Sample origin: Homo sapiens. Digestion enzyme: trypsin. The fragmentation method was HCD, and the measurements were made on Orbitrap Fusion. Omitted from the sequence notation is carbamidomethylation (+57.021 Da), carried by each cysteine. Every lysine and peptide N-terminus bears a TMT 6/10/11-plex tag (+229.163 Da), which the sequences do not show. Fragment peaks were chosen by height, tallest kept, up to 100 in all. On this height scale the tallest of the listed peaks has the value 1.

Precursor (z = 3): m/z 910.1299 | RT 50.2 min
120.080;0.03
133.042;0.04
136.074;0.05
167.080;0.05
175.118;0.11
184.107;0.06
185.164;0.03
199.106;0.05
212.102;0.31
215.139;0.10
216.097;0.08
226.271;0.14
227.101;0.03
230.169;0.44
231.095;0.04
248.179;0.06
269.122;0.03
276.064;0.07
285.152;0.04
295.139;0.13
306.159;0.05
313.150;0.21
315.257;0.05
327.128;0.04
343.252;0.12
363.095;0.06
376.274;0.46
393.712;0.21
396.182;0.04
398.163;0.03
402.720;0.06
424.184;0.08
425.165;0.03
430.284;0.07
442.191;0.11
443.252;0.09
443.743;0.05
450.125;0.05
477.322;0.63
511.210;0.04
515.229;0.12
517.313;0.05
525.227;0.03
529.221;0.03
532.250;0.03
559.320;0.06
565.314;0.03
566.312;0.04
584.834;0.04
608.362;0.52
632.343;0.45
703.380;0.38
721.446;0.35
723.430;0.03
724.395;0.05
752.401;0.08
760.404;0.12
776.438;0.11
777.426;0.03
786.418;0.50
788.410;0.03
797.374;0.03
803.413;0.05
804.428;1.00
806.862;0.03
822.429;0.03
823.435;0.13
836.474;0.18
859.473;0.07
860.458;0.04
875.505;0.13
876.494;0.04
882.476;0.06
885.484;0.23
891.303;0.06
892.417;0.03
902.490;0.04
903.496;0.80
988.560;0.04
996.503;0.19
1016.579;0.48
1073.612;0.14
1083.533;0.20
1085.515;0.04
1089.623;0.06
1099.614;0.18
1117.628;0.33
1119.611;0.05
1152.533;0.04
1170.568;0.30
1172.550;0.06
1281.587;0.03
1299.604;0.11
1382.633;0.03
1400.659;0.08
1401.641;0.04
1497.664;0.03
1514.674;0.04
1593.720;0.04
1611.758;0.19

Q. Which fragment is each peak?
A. 376.274 y1 +K; 477.322 y2 +T; 608.362 y3 +M; 721.446 y4 +L; 836.474 y5 +D; 996.503 y6 +C; 1083.533 y7 +S; 1170.568 y8 +S; 1299.604 y9 +E; 1400.659 y10 +T; 1611.758 y12 +PN; 343.252 b1 +L; 430.284 b2 +S; 517.313 b3 +S; 632.343 b4 +D; 703.380 b5 +A; 804.428 b6 +T; 903.496 b7 +V; 1016.579 b8 +L; 1117.628 b9 +T; 1281.587 y9-H2O; 1382.633 y10-H2O; 1497.664 y11-NH3; 797.374 y12-H2O++; 786.418 b6-H2O; 885.484 b7-H2O; 1099.614 b9-H2O; 315.257 a1; 776.438 a6; 875.505 a7; 184.107 internal PN-CO; 199.106 internal TP; 212.102 internal PN; 215.139 internal LT; 216.097 internal NT; 231.095 internal TE; 276.064 internal CD; 295.139 internal TPN-H2O; 313.150 internal TPN; 363.095 internal SCD; 442.191 internal PNTE; 450.125 internal SSCD; 529.221 internal PNTES; 133.042 immonium C(cam); 230.169 tag ion

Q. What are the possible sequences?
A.
1. LSSDATVLTPNTESSCDLMTK (0.99)

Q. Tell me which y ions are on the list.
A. y1, y2, y3, y4, y5, y6, y7, y8, y9, y10 and y12.

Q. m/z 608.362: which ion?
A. m/z 608.362 = y3; the last 3 residues (MTK), charge 1+.

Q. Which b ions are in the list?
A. b1, b2, b3, b4, b5, b6, b7, b8 and b9.

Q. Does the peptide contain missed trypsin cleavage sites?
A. None.